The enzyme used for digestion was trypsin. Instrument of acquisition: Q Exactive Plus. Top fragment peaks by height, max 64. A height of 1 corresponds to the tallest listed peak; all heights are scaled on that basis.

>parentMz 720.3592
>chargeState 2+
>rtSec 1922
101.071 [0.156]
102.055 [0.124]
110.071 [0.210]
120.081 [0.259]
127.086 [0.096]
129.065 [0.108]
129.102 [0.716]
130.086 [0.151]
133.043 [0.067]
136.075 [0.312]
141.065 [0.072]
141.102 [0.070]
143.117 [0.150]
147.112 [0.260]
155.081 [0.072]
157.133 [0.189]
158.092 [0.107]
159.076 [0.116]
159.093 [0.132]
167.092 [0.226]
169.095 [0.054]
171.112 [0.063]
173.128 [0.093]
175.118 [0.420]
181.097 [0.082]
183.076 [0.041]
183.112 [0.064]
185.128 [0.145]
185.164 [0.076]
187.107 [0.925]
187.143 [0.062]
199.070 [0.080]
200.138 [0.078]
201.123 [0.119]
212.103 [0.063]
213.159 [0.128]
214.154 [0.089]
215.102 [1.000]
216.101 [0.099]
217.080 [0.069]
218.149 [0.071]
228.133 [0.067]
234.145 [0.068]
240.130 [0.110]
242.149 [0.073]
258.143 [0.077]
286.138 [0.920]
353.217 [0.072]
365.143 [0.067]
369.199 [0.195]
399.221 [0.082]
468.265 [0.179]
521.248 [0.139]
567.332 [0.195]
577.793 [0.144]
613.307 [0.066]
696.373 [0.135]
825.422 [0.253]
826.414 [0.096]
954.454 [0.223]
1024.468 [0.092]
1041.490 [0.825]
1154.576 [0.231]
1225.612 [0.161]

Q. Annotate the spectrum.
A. 175.118 y1 +R; 369.199 y2 +H[Carbamidomethyl]; 468.265 y3 +V; 567.332 y4 +V; 696.373 y5 +E; 825.422 y6 +E; 954.454 y7 +E; 1041.490 y8 +S; 521.248 y8^2; 1154.576 y9 +L; 577.793 y9^2; 1225.612 y10 +A; 613.307 y10^2; 215.102 b2 +DV; 286.138 b3 +A; 399.221 b4 +L; 158.092 y1-NH3; 1024.468 y8-NH3; 187.107 a2; 258.143 a3; 143.117 internal VA-CO; 157.133 internal AL-CO; 171.112 internal VA; 173.128 internal LS-CO; 183.112 internal LS-H2O; 185.128 internal AL; 199.070 internal SE-H2O; 201.123 internal LS; 217.080 internal SE; 102.055 immonium E; 110.071 immonium H

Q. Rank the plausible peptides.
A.
1. DVALSEEEVVH[Carbamidomethyl]R: 0.90